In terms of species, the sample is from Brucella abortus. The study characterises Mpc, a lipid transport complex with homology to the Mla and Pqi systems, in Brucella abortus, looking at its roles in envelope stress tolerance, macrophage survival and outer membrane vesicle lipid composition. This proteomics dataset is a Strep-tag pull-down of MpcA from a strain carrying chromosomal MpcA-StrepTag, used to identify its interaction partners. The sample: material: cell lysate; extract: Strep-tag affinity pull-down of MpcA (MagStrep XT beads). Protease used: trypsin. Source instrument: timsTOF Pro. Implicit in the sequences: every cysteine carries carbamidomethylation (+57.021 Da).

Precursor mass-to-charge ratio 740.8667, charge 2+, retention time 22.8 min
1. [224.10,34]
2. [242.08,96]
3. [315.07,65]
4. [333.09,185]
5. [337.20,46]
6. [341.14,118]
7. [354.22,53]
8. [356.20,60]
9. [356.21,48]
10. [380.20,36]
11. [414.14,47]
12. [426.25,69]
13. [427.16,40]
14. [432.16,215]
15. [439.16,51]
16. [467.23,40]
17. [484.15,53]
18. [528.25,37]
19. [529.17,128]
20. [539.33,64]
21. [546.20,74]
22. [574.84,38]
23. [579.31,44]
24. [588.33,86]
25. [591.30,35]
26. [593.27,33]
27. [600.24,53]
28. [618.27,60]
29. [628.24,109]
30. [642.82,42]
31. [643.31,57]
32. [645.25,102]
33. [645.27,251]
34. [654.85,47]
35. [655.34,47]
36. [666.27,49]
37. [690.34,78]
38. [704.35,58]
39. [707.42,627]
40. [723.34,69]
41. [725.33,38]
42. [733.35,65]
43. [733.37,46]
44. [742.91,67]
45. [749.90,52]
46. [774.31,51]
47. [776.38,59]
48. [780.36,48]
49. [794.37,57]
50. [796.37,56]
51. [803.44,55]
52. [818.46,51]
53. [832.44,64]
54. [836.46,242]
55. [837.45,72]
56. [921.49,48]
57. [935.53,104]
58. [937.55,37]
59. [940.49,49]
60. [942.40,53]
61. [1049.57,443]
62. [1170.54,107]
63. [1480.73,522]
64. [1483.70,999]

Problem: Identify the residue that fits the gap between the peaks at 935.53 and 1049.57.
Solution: Delta = 114.04; match: asparagine (N) (residue mass 114.04).

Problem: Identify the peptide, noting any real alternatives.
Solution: DGCVNVEPALAHAK
Confidence in the match: 99%

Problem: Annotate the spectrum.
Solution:
707.42 y7
1480.73 precursor
1049.57 y10
645.27 b6
836.46 y8
432.16 b4
333.09 b3
529.17 b5-NH3
628.24 b6-NH3
935.53 y9
546.20 b5
426.25 y4
315.07 b3-H2O
539.33 y5
942.40 b9
354.22 y7 2+
774.31 b7
818.46 y8-H2O
414.14 b4-H2O
654.85 y12 2+
337.20 y3-H2O

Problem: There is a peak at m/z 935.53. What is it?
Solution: m/z 935.53 is y9: the last 9 residues (VEPALAHAK), charge 1+.

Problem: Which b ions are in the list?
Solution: b3, b4, b5, b6, b7 and b9.